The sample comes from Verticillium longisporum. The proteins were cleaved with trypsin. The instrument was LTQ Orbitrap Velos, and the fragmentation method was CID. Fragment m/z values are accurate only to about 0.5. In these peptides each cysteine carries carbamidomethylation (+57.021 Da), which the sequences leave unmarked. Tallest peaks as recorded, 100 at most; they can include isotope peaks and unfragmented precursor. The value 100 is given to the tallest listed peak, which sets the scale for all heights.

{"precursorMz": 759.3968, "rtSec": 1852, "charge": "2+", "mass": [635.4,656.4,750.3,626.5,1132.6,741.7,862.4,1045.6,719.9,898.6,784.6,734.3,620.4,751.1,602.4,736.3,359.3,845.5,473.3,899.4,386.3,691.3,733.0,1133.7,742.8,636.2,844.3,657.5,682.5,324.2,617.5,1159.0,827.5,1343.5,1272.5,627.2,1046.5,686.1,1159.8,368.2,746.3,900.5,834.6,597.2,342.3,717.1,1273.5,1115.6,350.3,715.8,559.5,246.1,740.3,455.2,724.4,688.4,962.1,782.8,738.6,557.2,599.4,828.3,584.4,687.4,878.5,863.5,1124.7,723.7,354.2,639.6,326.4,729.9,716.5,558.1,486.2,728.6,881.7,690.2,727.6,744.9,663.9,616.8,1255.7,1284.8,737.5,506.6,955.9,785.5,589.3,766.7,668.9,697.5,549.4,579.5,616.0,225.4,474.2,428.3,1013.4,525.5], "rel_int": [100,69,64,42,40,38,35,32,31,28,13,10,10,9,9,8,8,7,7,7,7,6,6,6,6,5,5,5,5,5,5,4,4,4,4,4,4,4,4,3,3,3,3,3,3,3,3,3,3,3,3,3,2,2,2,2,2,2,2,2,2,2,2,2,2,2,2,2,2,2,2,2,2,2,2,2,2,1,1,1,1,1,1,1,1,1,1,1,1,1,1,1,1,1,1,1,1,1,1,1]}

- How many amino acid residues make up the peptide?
  13 residues long.

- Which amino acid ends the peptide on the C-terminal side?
  Arginine, R.

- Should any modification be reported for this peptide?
  Modifications to report: none.

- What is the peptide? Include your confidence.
  FTHSFNQPSIIAR
How sure: very high

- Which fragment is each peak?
  y2 246.1
y3-NH3 342.3
y3 359.3
b3-H2O 368.2
b3 386.3
b4 473.3
b4 M+1 474.2
y5 559.5
b5-H2O 602.4
b5 620.4
y11-H2O^2 626.5
y11^2 635.4
y6 656.4
y6 M+1 657.5
y12^2 686.1
b6 734.3
precursor-H2O^2 750.3
y7 784.6
y7 M+1 785.5
a7 834.6
b7-NH3 845.5
b7 862.4
b7 M+1 863.5
y8 898.6
y8 M+1 899.4
y9 1045.6
y10-NH3 1115.6
y10 1132.6
y10 M+1 1133.7
b11 1272.5
b11 M+1 1273.5

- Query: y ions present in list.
  y2, y3, y5, y6, y7, y8, y9, y10, y11 and y12.